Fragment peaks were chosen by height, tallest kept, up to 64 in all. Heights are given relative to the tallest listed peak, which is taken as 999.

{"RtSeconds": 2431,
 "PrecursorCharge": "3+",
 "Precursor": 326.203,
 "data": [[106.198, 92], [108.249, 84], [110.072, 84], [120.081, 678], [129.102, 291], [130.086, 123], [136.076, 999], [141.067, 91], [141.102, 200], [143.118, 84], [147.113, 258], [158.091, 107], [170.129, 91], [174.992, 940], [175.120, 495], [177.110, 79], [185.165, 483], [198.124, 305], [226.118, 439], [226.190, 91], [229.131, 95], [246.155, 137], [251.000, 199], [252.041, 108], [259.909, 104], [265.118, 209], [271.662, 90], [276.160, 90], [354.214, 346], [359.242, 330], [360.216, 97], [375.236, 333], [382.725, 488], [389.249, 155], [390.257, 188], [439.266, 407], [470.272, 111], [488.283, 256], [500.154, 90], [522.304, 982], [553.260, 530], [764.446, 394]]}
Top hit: VIGK[+57.0215]FSIR
Confidence: good
Modified residues: carbamidomethylation on K4; Backbone bonds with an ion: 6 of 7; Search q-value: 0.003; Protein's organism: Homo sapiens; Observed mass: 975.587 Da; Order not shown by the fragments: S6-I7
Explained peaks: 175.120 [y1] | 375.236 [y3] | 522.304 [y4] | 354.214 [y5(2+)] | 764.446 [y6] | 382.725 [y6(2+)] | 439.266 [y7(2+)] | 158.091 [y1-NH3] | 185.165 [a2] | 120.081 [imm. F]

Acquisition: Organism: Homo sapiens. Enzymatic digestion was performed using trypsin. Frag. method: HCD.